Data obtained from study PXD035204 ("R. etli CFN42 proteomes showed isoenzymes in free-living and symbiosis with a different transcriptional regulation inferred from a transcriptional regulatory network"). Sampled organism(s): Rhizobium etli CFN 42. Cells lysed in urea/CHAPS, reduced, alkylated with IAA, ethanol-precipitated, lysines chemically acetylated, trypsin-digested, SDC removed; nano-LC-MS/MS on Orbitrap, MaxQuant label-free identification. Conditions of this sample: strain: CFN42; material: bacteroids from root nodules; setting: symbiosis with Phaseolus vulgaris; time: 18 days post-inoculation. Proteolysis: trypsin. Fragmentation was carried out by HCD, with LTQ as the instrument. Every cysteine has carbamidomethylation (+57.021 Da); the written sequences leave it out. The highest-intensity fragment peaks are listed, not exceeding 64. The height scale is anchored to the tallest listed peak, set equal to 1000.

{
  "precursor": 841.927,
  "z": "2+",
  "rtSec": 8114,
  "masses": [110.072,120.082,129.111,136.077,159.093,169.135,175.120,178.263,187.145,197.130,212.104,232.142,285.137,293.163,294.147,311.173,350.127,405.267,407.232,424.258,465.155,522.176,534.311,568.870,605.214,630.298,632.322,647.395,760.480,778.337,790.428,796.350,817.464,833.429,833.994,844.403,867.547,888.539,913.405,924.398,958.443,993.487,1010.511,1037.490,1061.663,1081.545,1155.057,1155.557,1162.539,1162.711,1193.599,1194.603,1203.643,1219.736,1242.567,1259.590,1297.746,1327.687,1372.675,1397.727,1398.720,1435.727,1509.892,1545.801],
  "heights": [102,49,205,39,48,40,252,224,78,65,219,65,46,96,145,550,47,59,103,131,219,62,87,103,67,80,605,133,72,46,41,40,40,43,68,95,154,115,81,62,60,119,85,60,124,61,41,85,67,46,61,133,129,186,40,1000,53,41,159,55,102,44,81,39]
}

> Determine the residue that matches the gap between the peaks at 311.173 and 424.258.
The gap amounts to 113.085; the matching residue is leucine or isoleucine (L/I) at residue mass 113.084.

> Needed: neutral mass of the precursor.
Mass (neutral) 1681.839 Da, computed as (m/z − 1.00728) × 2.

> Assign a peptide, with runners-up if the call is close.
NPVLPGFNPDPSICR
Confidence: 99%
Competing matches: none found

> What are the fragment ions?
175.12: y1
632.32: y5
844.40: y7
958.44: y8
1162.54: y10
1259.59: y11
630.30: y11(2+)
1372.68: y12
212.10: b2
311.17: b3
424.26: b4
1242.57: y11-NH3
293.16: b3-H2O
294.15: b3-NH3
407.23: b4-NH3
169.14: PV-CO internal
197.13: PV internal
120.08: immonium F

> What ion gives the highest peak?
Identity of m/z 1259.590: y11 - the last 11 residues (PGFNPDPSICR), charge 1+.